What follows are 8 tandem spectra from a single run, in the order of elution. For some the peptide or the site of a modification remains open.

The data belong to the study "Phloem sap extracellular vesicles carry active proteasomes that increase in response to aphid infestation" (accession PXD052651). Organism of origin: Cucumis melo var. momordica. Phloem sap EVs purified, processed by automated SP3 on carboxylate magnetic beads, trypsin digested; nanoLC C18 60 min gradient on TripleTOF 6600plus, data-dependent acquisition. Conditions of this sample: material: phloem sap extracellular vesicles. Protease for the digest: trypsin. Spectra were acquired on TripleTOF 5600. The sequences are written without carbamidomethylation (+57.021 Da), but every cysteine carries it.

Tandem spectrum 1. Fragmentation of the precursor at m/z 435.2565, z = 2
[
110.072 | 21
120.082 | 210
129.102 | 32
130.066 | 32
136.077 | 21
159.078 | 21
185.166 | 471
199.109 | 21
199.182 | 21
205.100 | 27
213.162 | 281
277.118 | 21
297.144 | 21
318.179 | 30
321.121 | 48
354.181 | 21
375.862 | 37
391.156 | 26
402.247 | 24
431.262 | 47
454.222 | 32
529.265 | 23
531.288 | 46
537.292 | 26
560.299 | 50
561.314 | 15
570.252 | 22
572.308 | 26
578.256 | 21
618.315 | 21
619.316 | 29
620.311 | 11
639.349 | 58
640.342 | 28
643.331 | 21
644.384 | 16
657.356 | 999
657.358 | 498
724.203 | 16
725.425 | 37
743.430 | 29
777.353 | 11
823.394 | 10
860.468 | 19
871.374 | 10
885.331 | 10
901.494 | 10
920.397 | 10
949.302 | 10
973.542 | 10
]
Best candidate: VLPELNGK
Probability: 60%
Alternatives: none close
Explained peaks: 657.356 is y_6 | 185.166 is a_2 | 213.162 is b_2 | 639.349 is y_6-H2O | 560.299 is y_5 | 431.262 is y_4 | 129.102 is y_1-H2O | 318.179 is y_3 | 640.342 is y_6-NH3

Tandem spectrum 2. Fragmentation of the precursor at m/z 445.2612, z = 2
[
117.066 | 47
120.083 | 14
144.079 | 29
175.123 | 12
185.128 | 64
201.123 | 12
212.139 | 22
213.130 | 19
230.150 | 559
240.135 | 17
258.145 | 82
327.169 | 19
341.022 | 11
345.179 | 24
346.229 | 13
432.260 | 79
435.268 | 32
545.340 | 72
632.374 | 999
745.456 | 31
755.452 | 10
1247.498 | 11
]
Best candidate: unidentified

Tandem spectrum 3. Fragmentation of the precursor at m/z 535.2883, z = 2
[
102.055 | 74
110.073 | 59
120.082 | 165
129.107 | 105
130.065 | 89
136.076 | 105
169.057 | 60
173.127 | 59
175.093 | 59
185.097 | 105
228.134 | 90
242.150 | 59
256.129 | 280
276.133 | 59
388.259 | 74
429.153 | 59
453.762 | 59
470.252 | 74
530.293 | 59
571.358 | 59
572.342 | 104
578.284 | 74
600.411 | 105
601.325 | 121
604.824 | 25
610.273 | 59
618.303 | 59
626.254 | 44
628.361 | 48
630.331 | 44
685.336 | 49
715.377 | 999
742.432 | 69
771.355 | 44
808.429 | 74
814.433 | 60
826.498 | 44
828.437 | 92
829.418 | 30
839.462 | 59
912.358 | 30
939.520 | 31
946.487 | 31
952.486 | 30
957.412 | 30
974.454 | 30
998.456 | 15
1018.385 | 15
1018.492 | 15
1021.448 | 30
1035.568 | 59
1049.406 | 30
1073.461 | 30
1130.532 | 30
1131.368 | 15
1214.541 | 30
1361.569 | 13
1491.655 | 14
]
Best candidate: no reliable match

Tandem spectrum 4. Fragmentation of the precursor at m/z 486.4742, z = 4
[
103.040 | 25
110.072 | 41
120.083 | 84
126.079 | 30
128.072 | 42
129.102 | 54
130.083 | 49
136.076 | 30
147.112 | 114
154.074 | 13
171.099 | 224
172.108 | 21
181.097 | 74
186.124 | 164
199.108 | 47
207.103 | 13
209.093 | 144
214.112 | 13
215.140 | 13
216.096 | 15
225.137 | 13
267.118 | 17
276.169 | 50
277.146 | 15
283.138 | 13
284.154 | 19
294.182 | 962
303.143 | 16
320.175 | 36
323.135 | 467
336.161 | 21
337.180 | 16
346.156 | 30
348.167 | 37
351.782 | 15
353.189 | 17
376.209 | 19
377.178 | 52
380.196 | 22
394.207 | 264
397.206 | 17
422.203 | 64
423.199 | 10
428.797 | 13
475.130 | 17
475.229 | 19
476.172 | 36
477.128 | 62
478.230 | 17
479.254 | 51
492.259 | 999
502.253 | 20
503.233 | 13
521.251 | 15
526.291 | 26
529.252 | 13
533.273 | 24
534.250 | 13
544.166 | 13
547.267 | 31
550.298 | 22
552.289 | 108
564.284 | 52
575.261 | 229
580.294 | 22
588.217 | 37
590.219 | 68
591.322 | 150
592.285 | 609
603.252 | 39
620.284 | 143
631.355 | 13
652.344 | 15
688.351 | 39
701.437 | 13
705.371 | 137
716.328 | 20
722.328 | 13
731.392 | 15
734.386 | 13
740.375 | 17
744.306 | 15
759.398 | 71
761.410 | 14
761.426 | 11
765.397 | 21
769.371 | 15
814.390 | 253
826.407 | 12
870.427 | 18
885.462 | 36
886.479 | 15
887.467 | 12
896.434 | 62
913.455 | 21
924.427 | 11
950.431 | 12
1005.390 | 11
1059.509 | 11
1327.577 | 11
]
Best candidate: no confident match

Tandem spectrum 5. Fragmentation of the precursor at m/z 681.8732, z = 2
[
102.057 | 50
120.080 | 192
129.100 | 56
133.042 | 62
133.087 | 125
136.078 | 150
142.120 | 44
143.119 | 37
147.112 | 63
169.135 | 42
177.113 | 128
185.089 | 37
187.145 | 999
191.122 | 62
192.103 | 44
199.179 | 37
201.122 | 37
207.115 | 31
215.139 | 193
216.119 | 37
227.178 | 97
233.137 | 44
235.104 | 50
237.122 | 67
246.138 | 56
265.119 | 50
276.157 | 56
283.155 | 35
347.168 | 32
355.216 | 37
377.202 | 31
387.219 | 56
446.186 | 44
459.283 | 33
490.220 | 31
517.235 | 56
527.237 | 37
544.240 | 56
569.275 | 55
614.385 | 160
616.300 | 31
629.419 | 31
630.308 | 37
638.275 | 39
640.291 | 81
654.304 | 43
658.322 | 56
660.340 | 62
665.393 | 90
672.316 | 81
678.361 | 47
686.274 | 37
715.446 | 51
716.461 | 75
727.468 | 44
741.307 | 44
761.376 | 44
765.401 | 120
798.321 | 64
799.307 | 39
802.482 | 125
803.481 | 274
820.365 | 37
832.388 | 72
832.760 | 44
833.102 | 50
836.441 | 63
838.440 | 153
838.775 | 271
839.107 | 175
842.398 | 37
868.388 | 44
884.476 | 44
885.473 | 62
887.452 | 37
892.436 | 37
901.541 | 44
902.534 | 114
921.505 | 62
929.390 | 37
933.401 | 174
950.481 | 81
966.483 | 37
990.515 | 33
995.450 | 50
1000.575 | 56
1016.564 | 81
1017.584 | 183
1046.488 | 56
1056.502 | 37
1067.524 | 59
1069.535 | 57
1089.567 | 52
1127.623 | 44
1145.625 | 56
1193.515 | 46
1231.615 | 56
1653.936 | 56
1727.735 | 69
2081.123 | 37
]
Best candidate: not identified

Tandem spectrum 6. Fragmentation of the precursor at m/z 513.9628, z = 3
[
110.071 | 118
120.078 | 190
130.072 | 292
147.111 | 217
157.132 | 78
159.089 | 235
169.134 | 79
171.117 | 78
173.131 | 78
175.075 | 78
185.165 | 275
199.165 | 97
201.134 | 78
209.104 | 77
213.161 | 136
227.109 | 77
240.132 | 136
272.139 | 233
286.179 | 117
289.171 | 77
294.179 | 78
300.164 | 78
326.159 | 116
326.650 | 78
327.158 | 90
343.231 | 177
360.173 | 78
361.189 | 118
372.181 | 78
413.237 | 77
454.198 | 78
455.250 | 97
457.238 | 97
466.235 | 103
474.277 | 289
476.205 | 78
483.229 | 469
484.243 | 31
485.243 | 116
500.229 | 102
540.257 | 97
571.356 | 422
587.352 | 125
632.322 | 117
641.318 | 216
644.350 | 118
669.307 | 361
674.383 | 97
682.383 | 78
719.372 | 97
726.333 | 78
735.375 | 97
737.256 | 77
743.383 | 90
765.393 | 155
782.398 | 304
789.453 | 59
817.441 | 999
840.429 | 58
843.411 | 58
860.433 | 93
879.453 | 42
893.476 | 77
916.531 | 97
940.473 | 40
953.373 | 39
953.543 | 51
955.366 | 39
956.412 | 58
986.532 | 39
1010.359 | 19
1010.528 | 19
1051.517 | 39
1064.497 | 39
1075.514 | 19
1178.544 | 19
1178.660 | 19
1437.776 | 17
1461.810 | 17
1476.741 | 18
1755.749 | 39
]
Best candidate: no reliable match

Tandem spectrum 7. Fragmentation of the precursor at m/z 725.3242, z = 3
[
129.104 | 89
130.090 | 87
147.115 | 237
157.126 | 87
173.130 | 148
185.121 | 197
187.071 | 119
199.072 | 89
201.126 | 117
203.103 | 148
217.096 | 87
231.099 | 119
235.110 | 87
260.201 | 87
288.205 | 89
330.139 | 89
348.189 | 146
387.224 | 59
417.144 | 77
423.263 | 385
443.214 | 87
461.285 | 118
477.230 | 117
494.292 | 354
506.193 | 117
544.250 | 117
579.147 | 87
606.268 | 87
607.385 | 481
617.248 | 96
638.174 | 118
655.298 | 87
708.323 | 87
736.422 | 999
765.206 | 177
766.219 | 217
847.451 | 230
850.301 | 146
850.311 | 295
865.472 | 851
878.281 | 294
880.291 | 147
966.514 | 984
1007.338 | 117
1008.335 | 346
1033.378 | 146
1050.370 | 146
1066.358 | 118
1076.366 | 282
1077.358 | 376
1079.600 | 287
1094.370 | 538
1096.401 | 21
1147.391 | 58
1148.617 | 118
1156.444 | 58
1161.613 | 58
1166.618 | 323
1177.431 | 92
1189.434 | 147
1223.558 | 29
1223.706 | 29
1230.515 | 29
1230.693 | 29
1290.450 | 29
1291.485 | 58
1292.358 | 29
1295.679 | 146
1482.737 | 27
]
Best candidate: not identified

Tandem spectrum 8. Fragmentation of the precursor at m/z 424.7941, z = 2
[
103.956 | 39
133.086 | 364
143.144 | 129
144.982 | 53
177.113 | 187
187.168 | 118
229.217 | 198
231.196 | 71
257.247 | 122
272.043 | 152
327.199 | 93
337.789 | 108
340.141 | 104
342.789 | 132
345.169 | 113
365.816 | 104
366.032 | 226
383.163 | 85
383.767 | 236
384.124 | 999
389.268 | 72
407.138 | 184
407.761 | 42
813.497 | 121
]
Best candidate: no confident match